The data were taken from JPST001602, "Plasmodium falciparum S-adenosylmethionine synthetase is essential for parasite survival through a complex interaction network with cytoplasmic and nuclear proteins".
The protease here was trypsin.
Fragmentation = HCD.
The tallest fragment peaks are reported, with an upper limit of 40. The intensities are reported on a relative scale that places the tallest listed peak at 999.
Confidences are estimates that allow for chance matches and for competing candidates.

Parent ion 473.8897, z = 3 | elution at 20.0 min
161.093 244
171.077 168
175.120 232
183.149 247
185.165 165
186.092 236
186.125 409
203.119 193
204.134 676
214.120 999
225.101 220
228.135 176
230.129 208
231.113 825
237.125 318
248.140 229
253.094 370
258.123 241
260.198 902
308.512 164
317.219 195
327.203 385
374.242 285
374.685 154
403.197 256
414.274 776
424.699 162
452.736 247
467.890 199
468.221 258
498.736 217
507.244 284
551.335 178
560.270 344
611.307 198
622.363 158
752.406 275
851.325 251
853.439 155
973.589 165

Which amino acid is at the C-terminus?
Lysine (K).

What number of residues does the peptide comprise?
Length: 12 residues.

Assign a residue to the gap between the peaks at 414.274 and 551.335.
Gap: 137.061 | Match: histidine (H) | Residue mass: 137.059

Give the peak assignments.
186.125 → y2-H2O
204.134 → y2
248.140 → a2
258.123 → b2-H2O
317.219 → y3
414.274 → y4
467.890 → p-H2O+++
468.221 → p-NH3+++
498.736 → y9-NH3++
507.244 → y9++
551.335 → y5
752.406 → y7
851.325 → b7-H2O
853.439 → y8

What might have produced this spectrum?
QFMC[Carbamidomethyl]TSNHPLGK, near certain, 99%

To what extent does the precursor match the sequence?
The theoretical m/z is 473.8884, which gives an error of +2.7 ppm.

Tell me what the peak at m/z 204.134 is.
The peak at m/z 204.134 belongs to y2, i.e. the last 2 residues (GK), charge 1+.